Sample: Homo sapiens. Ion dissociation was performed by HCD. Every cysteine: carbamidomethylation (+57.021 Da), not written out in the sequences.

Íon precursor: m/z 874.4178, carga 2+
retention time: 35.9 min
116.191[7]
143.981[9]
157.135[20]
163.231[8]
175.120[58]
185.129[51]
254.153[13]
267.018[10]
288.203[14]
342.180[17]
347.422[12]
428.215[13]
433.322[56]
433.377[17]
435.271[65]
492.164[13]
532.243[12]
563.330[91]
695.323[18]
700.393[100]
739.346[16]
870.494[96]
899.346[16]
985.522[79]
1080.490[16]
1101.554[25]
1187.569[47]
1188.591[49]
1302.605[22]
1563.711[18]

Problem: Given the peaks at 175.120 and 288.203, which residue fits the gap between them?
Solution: The observed gap, 113.083, agrees with the residue mass of leucine or isoleucine (L/I), 113.084.

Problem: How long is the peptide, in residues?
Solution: 16 amino acid residues.

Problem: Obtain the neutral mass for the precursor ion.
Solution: 1746.821 Da, obtained as 2 × (m/z − 1.00728).

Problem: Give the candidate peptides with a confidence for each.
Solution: IASSSDSDDGLHQFLR
Assignment confidence: high

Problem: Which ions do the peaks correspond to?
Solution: 157.14 a2; 175.12 y1; 185.13 b2; 254.15 b3-18; 288.20 y2; 428.22 b5-18; 435.27 y3; 563.33 y4; 695.32 y12^2; 700.39 y5; 870.49 y7; 985.52 y8; 1187.57 y10; 1302.61 y11; 1563.71 y14

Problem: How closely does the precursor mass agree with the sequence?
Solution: Computed m/z 874.4159, giving +2.1 ppm error.

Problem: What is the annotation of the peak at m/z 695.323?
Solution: mz=695.323; ion=y12^2; description=the last 12 residues (SDSDDGLHQFLR), charge 2+

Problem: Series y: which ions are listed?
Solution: y1, y2, y3, y4, y5, y7, y8, y10, y11, y12 and y14.

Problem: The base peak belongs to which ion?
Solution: m/z 700.393 is y5: the last 5 residues (HQFLR), charge 1+.